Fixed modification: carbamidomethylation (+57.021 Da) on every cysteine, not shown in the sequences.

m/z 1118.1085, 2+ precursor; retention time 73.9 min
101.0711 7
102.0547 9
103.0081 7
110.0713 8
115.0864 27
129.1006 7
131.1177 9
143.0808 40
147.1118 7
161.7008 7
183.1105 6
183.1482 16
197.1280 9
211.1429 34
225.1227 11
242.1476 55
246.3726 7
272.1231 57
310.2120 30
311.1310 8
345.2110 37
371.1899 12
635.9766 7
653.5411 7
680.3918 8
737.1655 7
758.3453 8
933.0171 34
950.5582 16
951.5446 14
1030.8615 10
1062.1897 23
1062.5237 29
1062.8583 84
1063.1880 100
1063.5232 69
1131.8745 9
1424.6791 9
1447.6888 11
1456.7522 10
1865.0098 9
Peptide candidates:
1. AAEVPIVVAVNKIDVEGADPTK - 90%
Chemical formula: C99H167N25O33
Error: -6.0 ppm
Share of listed intensity explained: 33%
Protein's organism: Streptomyces coelicolor
Neutral mass: 2234.202 Da
Fragment assignments:
147.1118,y1+ +K
345.2110,y3+ +PT
1456.7522,y14+
1865.0098,y18+
933.0171,y18++
143.0808,b2+ +AA
272.1231,b3+ +E
371.1899,b4+ +V
680.3918,b7+ +PIV
129.1006,y1-H2O+
115.0864,a2+
310.2120,internal VPI
102.0547,imm(E)

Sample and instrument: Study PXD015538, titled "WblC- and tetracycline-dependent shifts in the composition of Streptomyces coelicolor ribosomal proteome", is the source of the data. The sample material stems from Streptomyces coelicolor A3(2). Digest: trypsin. Acquisition: HCD on Q Exactive.